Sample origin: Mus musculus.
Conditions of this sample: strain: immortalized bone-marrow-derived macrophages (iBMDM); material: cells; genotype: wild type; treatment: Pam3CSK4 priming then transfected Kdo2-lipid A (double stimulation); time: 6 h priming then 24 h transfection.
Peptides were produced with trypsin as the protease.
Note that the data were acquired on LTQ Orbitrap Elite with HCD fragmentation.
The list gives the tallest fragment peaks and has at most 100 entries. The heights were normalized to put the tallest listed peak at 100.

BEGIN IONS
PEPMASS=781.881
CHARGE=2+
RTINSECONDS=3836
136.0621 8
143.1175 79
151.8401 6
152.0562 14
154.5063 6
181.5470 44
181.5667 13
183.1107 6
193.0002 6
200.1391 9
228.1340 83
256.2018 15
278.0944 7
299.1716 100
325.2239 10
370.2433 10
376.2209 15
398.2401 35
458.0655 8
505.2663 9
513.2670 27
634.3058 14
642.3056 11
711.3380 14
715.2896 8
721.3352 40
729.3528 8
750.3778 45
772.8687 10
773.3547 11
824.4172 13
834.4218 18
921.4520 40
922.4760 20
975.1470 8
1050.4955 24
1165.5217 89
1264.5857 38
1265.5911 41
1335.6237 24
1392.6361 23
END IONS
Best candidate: (+57.02)-LGAVDESLSEETQK [probable]
PTMs: carbamidomethylation on the N-terminus; Calculated monoisotopic mass: 1561.7471 Da; Intensity explained: 76%; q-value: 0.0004; Protein match: ERO1-like protein alpha (Ero1a, Q8R180); Residues: 136-149; Taxon: Mus musculus; Order not fixed by the main ion series: T12-K14
Peaks accounted for: y3 (376.2209) | y4 (505.2663) | y5 (634.3058) | y6 (721.3352) | y7 (834.4218) | y8 (921.4520) | y9 (1050.4955) | y10 (1165.5217) | y11 (1264.5857) | y12 (1335.6237) | y13 (1392.6361) | b2 (228.1340) | b3 (299.1716) | b4 (398.2401) | b5 (513.2670) | b6 (642.3056) | b7-H2O (711.3380) | b8-H2O (824.4172) | a1 (143.1175) | a2 (200.1391) | a4 (370.2433) | prec-H2O 2+ (772.8687) | y11 isotope (1265.5911)